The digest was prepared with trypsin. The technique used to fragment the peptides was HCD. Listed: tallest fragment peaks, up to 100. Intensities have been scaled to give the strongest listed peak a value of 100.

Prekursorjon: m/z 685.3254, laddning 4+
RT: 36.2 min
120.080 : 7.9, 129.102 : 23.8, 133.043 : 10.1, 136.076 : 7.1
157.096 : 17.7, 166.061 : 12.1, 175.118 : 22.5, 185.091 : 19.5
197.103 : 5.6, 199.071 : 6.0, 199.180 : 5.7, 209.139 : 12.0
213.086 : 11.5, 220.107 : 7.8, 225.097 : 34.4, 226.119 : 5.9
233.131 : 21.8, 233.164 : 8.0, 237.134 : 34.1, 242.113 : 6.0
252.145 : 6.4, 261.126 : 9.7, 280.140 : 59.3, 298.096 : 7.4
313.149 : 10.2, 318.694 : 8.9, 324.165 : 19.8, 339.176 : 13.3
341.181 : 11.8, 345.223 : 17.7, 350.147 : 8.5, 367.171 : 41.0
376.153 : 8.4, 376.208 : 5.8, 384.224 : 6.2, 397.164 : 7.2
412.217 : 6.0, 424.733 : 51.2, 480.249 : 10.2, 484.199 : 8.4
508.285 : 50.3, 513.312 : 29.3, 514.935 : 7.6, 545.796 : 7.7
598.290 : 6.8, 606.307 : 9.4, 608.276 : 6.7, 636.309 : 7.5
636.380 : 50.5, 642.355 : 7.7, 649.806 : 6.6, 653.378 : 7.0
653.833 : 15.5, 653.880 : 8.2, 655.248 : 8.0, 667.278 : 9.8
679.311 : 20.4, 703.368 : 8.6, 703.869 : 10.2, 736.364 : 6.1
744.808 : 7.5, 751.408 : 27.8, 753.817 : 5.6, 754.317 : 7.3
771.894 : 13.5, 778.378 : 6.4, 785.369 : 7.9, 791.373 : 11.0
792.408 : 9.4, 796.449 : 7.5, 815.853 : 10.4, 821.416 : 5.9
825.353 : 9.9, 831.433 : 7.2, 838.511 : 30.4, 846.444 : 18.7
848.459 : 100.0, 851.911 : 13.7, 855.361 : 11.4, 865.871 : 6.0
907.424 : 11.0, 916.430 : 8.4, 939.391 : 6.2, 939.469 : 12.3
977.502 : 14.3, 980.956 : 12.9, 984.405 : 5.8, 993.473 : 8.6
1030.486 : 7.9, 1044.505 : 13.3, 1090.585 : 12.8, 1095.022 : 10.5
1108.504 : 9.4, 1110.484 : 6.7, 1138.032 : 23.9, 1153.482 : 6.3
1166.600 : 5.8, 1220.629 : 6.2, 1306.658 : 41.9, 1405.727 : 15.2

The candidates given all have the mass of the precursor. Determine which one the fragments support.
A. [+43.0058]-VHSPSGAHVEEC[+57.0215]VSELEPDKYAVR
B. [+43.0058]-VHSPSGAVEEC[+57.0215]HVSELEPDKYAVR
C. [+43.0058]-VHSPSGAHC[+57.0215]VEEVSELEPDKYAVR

Selected: B, [+43.0058]-VHSPSGAVEEC[+57.0215]HVSELEPDKYAVR.

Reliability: 0.99
Labelled peaks: 848.459 is y7, 280.140 is b2, 424.733 is y7++, 636.380 is y5, 508.285 is y4, 1306.658 is y11, 367.171 is b3, 225.097 is HS internal, 237.134 is HV internal, 751.408 is y6, 1138.032 is y20++, 175.118 is y1, 679.311 is b7, 324.165 is HVS internal, 185.091 is SP internal, 345.223 is y3, 157.096 is SP-CO internal, 653.833 is y11++, 1405.727 is y12, 977.502 is y8, 851.911 is y14++, 771.894 is y13++, 339.176 is a3, 980.956 is y16++, 1090.585 is y9, 209.139 is HV-CO internal, 341.181 is PDK internal, 213.086 is PD internal, 791.373 is y21+++, 907.424 is b9, 815.853 is b15-H2O++, 703.869 is y12++ isotope, 313.149 is PSGA internal, 480.249 is y8-H2O++, 133.043 is immonium C(cam), 667.278 is b12++, 318.694 is y5++, 703.368 is y12++, 484.199 is C[+57.0215]HVS internal, 916.430 is y15++, 1030.486 is y17++, 545.796 is y9++, 514.935 is y13+++, 298.096 is C[+57.0215]H internal, 831.433 is y7-NH3, 397.164 is C[+57.0215]HV internal, 136.076 is immonium Y, 608.276 is b6, 649.806 is y23++++, 252.145 is a2, 778.378 is b8, 242.113 is PSG internal, 412.217 is PSGAV internal, 376.208 is y6++, 197.103 is HS-CO internal